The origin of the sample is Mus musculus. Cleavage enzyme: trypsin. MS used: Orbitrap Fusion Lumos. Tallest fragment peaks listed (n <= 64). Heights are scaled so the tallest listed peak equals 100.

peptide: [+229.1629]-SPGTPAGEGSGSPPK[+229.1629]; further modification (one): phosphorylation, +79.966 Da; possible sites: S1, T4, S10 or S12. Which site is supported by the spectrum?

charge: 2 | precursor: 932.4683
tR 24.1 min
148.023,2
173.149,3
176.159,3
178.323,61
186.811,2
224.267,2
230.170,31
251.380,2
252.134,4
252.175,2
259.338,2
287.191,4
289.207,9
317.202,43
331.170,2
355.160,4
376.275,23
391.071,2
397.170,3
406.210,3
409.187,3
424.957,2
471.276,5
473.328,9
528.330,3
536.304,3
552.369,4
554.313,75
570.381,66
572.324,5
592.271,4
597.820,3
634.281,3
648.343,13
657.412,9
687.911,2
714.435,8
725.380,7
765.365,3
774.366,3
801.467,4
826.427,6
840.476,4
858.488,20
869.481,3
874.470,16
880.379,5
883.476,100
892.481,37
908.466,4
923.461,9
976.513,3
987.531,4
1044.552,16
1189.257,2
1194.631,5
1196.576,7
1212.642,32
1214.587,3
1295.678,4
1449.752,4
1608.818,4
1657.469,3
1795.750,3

When tested against b1 at 317.202, b3 at 471.276 and y14++ at 774.366, the placement at T4 holds and the placement at S1 does not. Looking at y7 at 858.488, y9 at 1044.552 and y11 at 1212.642, the match is with T4, not with S10. y7 at 858.488, y9 at 1044.552 and y11 at 1212.642: consistent with T4, not with S12. Site = T4; peptide = [+229.1629]-SPGT[+79.9663]PAGEGSGSPPK[+229.1629].

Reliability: 99%
Ion assignments: 883.48 precursor-H3PO4++ | 554.31 b4-H3PO4 | 570.38 y3 | 317.20 b1 | 1212.64 y11 | 230.17 whole tag | 376.28 y1 | 858.49 y7 | 1044.55 y9 | 648.34 y12-H3PO4++ | 289.21 a1 | 923.46 precursor-H2O++ | 657.41 y4 | 473.33 y2 | 714.44 y5 | 725.38 y14-H3PO4++ | 1196.58 b12-H3PO4 | 471.28 b3 | 1194.63 y11-H2O | 987.53 y8 | 1295.68 y12-H3PO4 | 1449.75 y14-H3PO4 | 552.37 y3-H2O | 801.47 y6 | 840.48 y7-H2O | 908.47 b8-H3PO4 | 355.16 internal-PAGE | 597.82 y11-H2O++ | 765.37 y14-H2O++ | 634.28 b4-H2O | 774.37 y14++